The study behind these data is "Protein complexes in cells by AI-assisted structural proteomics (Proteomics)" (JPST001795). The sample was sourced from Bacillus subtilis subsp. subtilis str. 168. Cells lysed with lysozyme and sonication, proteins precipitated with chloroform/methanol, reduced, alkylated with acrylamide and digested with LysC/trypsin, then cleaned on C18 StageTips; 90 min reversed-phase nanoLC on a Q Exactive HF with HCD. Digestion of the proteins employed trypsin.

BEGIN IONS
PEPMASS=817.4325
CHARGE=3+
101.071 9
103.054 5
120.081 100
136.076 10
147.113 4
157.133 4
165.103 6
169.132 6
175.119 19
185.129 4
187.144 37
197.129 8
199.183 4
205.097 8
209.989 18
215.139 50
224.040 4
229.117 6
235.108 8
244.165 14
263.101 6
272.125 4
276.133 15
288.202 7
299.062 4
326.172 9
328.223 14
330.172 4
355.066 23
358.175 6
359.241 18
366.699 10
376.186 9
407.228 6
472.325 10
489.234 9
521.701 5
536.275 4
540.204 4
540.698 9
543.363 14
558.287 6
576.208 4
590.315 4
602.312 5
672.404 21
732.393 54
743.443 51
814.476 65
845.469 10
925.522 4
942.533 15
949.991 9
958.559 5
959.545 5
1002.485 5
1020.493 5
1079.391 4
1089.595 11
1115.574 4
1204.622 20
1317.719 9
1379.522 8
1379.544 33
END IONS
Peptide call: TLLFDVDDTILDFQAAEALALR
Assignment confidence: confident, 99%
Lower-ranked matches: none
Formula: C111H176N26O36
Monoisotopic mass: 2449.2741 Da
Mass error: +0.7 ppm
Matched intensity: 64%
Source protein: Putative HAD-hydrolase YfnB (yfnB, O06480)
Residues: 6-27
Species: Bacillus subtilis
Residues whose order the peaks leave open: T1-L2, F4-D5, V6-T9
Ions assigned: {"101.071": "imm(Q)", "120.081": "imm(F)", "157.133": "AL-CO internal", "175.119": "y1", "185.129": "AL internal", "187.144": "a2", "197.129": "b2-H2O", "215.139": "b2", "229.117": "LD internal", "235.108": "FD-CO internal", "263.101": "FD internal", "272.125": "AAE internal", "276.133": "FQ internal", "288.202": "y2", "328.223": "b3", "359.241": "y3", "376.186": "LFD internal", "472.325": "y4", "543.363": "y5", "590.315": "b5", "672.404": "y6", "743.443": "y7", "814.476": "y8", "925.522": "y9-NH3", "942.533": "y9", "1002.485": "b9-H2O", "1020.493": "b9", "1089.595": "y10", "1115.574": "b10-H2O", "1204.622": "y11", "1317.719": "y12"}